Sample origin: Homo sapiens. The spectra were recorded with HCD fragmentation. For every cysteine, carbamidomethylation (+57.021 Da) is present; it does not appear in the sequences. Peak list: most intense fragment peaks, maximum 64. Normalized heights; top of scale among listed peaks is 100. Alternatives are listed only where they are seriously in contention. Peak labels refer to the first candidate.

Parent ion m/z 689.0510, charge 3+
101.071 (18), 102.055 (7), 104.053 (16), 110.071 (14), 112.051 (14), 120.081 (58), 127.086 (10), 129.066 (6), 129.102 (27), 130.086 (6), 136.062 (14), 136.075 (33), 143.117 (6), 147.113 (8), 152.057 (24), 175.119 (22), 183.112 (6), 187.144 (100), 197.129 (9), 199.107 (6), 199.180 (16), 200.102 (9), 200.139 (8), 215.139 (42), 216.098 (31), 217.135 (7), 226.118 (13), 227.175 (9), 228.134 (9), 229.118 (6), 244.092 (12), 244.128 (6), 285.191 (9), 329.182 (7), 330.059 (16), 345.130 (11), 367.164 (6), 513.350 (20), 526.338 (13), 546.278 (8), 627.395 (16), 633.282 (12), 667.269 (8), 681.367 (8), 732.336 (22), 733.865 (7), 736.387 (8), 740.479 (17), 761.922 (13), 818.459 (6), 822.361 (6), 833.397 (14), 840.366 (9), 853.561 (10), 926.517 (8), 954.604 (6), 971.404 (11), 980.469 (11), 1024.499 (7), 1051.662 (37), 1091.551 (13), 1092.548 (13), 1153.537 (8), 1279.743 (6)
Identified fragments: y1 +R 175.119, y4 +PIK 513.350, y5 +N 627.395, y6 +L 740.479, y7 +L 853.561, y8 +T 954.604, y9 +P 1051.662, y9++ 526.338, y11 +NN 1279.743, y13++ +NE 761.922, y14++ +I 818.459, b2 +TL 215.139, y3-NH3++ 200.139, b2-H2O 197.129, a2 187.144, internal-LTN 329.182, imm(E) 102.055
Rank 1: TLTNINENNPTLLNPIKR
ID confidence: almost certain
Other contenders: n/a
Modified residues: none
Error: -0.8 ppm
Share of listed intensity explained: 36%
Protein match: NADH-ubiquinone oxidoreductase chain 5 (MT-ND5, P03915)
Residues: 439-456
Protein's organism: Homo sapiens
Order not fixed by the main ion series: T1-L2, T3-N4, N6-E7, P15-K17